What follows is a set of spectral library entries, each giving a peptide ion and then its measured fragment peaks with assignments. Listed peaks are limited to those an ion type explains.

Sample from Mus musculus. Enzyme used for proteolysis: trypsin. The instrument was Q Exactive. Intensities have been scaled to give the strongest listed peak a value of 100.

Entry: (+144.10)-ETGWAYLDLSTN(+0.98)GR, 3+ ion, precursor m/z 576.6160
136.08=100 "Imm-Y"
145.11=41 "tag ion"
158.09=12 "y1-17"
159.09=12 "Imm-W"
175.12=47 "y1"
216.10=15 "y4-17^2"
232.14=70 "y2"
274.15=9 "b1"
347.17=16 "y3"
432.22=13 "b3"
448.21=17 "y4"
535.25=34 "y5"
590.31=29 "a4"
618.30=35 "b4"
648.33=25 "y6"
689.34=78 "b5"
763.36=30 "y7"
852.40=19 "b6"
876.44=10 "y8"
1080.51=8 "b8"
Confidence: confident

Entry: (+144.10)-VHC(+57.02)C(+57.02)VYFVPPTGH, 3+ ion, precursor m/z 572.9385
110.07=30 "Imm-H"
120.08=33 "Imm-F"
133.04=14 "Imm-C(cam)"
136.08=42 "Imm-Y"
145.11=27 "tag ion"
156.08=18 "y1"
213.10=19 "y2"
254.63=9 "y5^2"
314.15=8 "y3"
351.15=43 "b4^2"
353.18=9 "internal-PPTG"
381.24=11 "b2"
400.69=24 "b5^2"
411.20=39 "y4"
508.25=100 "y5"
541.27=10 "b3"
701.30=20 "b4"
772.37=8 "b12-18^2"
800.37=27 "b5"
963.43=17 "b6"
Confidence: confident

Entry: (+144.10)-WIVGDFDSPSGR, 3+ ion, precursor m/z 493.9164
120.08=100 "Imm-F"
145.11=29 "tag ion"
157.10=8 "internal-VG"
158.09=11 "y1-17"
159.09=14 "Imm-W"
175.12=29 "y1"
185.09=8 "internal-SP"
208.62=27 "y4^2"
215.11=5 "y2-17"
232.14=11 "y2"
235.11=10 "internal-DF-28"
263.10=12 "internal-DF"
302.14=7 "y3-17"
303.19=5 "a1"
319.17=41 "y3"
331.19=51 "b1"
399.20=11 "y4-17"
416.23=79 "y4"
416.28=7 "a2"
444.27=49 "b2"
503.26=62 "y5"
543.34=22 "b3"
600.27=15 "y6-18"
600.36=10 "b4"
618.28=26 "y6"
715.39=56 "b5"
747.34=5 "y7-18"
Confidence: confident

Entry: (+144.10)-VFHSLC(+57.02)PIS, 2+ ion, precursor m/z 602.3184
110.07=14 "Imm-H"
120.08=7 "Imm-F"
133.04=46 "Imm-C(cam)"
145.11=18 "tag ion"
219.13=13 "y2"
244.18=12 "b1"
299.17=40 "b4-18^2"
308.17=100 "b4^2"
316.19=36 "y3"
354.15=10 "internal-FHS-18"
355.71=33 "b5-18^2"
364.71=32 "b5^2"
371.17=27 "internal-LC(+57.02)P"
372.17=8 "internal-FHS"
391.25=27 "b2"
407.20=8 "y7^2"
435.72=7 "b6-18^2"
444.73=58 "b6^2"
476.22=10 "y4"
500.31=42 "a3"
528.30=61 "b3"
587.34=11 "a4"
597.33=71 "b4-18"
615.34=70 "b4"
700.42=11 "a5"
710.41=48 "b5-18"
728.42=30 "b5"
860.46=20 "a6"
888.45=24 "b6"
Confidence: confident